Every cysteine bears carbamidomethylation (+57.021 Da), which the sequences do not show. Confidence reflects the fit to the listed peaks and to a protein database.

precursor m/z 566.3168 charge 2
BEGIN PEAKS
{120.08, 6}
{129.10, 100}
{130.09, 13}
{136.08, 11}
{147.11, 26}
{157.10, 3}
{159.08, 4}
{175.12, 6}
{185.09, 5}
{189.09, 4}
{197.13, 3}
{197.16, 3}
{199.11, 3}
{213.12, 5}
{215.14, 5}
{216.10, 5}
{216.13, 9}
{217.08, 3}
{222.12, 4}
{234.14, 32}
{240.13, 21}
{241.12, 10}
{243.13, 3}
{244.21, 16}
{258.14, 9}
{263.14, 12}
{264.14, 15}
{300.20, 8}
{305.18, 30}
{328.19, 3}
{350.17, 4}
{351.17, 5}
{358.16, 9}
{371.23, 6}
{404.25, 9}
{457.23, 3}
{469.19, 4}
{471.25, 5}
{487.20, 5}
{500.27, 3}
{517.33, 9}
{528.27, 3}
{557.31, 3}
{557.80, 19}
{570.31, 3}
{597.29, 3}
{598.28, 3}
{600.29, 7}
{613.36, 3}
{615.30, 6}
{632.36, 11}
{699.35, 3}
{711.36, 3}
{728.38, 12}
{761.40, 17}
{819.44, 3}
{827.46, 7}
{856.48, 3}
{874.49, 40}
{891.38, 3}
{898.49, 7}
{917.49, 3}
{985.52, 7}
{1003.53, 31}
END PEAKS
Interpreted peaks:
147.11,y1
234.14,y2
305.18,y3
404.25,y4
517.33,y5
632.36,y6
761.40,y7
874.49,y8
1003.53,y9
258.14,b2
371.23,b3
500.27,b4
615.30,b5
728.38,b6
827.46,b7
898.49,b8
985.52,b9
129.10,y1-H2O
130.09,y1-NH3
216.13,y2-H2O
856.48,y8-H2O
240.13,b2-H2O
241.12,b2-NH3
597.29,b5-H2O
598.28,b5-NH3
711.36,b6-NH3
557.31,precursor-H2O²⁺
557.80,precursor-NH3²⁺
159.08,internal AS
215.14,internal EI-CO
243.13,internal EI
328.19,internal DLV
358.16,internal IED
457.23,internal EDLV
471.25,internal IEDL
487.20,internal EIED
Assignment: KEIEDLVASK, 99%
PTMs: none
Elemental formula: C49H86N12O18
Monoisotopic mass: 1130.6183 Da
Error: +0.7 ppm
Backbone bonds with an ion: 9 of 9
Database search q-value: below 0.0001
From protein: Phosphoglucomutase/phosphomannomutase family protein (EHI_185280, C4M3Z6)
Protein positions: 33-42
Organism: Entamoeba histolytica
Neutral mass: 1130.619 Da
Stretches of unproven order: none

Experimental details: The specimen is from Entamoeba histolytica HM-1:IMSS. Experimental condition: strain: HM-1:IMSS; material: trophozoites; genotype: empty vector (pEhEx-HA mock); treatment: DSP crosslinking; medium: BIS medium; extract: anti-HA co-immunoprecipitation eluate. Peptides were generated by digestion with trypsin. Measured on Orbitrap Fusion Lumos.